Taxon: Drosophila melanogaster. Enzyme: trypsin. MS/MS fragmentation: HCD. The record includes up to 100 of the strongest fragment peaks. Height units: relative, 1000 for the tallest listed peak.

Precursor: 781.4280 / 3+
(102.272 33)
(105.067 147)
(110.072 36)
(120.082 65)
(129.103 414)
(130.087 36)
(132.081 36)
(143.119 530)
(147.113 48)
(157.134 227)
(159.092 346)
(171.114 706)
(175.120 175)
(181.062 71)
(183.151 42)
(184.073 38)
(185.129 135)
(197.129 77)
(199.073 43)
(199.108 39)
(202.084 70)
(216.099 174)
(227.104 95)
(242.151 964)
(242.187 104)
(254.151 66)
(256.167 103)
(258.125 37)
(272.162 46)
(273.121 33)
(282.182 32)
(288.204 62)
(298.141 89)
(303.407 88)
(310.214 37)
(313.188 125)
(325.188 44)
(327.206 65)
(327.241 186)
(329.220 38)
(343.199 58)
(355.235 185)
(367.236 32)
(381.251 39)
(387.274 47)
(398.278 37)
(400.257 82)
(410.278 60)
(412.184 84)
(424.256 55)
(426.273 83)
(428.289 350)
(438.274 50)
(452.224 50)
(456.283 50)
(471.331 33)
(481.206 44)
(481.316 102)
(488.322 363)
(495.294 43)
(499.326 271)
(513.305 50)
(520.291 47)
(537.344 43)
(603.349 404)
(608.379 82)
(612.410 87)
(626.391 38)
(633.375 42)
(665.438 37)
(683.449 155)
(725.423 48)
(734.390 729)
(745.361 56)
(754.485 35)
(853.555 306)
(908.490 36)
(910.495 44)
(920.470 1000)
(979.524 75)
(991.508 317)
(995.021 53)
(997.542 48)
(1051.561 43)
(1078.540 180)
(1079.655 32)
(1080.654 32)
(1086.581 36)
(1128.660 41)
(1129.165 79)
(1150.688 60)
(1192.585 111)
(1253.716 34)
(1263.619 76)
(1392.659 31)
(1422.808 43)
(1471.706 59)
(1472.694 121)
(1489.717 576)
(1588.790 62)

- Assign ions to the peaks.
  - y1, 175.12
- y2, 288.20
- y3, 387.27
- y4, 488.32
- y5, 603.35
- y6, 734.39
- y7, 920.47
- y8, 991.51
- y9, 1078.54
- y10, 1192.59
- y11, 1263.62
- y12, 1392.66
- y13, 1489.72
- y13++, 745.36
- y14, 1588.79
- y20++, 1086.58
- b2, 171.11
- b3, 242.15
- b4, 355.24
- b5, 426.27
- b6, 513.31
- b7, 626.39
- b8, 754.49
- b9, 853.56
- b11, 1079.66
- b12, 1150.69
- b15, 1422.81
- y7-NH3++, 452.22
- y13-H2O, 1471.71
- y13-NH3, 1472.69
- b6-H2O, 495.29
- b7-H2O, 608.38
- a2, 143.12
- a4, 327.24
- a5, 398.28
- internal-AI-CO, 157.13
- internal-NS-H2O, 184.07
- internal-AI, 185.13
- internal-VP, 197.13
- internal-PE-CO, 199.11
- internal-NS, 202.08
- internal-PE, 227.10
- internal-LK, 242.19
- internal-IAS-H2O, 254.15
- internal-AIA, 256.17
- internal-AW, 258.13
- internal-IAS, 272.16
- internal-ANS, 273.12
- internal-PEA, 298.14
- internal-SLK, 329.22
- internal-AIAS, 343.20
- internal-ASLK, 400.26
- internal-PEAN, 412.18
- internal-SLKV, 428.29
- imm W, 159.09
- b11 isotope, 1080.65

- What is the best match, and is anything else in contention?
  AVAIASLKVPEANSAWMDTVIR (prob. 0.99)